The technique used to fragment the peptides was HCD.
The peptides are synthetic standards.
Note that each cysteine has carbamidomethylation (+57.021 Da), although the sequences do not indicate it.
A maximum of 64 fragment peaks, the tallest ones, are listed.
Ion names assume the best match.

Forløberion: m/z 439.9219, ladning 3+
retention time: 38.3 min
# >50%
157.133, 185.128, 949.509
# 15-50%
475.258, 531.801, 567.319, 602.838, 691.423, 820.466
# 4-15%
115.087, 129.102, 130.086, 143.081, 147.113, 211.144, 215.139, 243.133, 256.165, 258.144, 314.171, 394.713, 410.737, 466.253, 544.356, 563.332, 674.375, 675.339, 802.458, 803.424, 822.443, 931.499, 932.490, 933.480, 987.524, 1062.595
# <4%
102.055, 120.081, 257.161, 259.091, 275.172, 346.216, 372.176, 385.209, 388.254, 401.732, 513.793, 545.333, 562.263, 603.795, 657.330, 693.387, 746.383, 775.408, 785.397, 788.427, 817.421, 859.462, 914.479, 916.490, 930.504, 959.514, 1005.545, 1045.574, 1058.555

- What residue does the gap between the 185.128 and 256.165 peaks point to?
  The gap equals 71.037 and corresponds to alanine (A), which has a residue mass of 71.037.

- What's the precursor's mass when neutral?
  1316.744 Da. Working: subtract the proton mass 1.00728 from the m/z, then multiply by 3.

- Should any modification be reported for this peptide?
  No, nothing to report.

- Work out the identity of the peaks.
  a2 at 157.133, y7 at 949.509, b2 at 185.128, y6 at 820.466, y8++ at 531.801, y5 at 691.423, y9++ at 567.319, y10++ at 602.838, y7++ at 475.258, y8 at 1062.595, y7-NH3 at 932.490, y7-H2O at 931.499, y1 at 147.113, b3 at 256.165, internal-LE at 243.133, internal-LE-CO at 215.139, y7-H2O++ at 466.253, y1-H2O at 129.102, internal-AA at 143.081, y1-NH3 at 130.086, y4 at 544.356, internal-AA-CO at 115.087, y2-NH3 at 258.144, y6-H2O at 802.458, internal-ALE at 314.171, y6++ at 410.737, y2-H2O at 257.161, imm F at 120.081, y3 at 388.254, internal-EE at 259.091, y5++ at 346.216, internal-EEFR at 562.263, internal-LEE at 372.176, internal-AALE at 385.209, y6-H2O++ at 401.732, y2 at 275.172, b8 at 930.504, imm E at 102.055, y8-NH3 at 1045.574

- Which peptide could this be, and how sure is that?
  LAALEEFRLQK - 99%

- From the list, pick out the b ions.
  b2, b3 and b8.

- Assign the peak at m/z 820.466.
  The identity of the m/z 820.466 peak is y6: the last 6 residues (EFRLQK), charge 1+.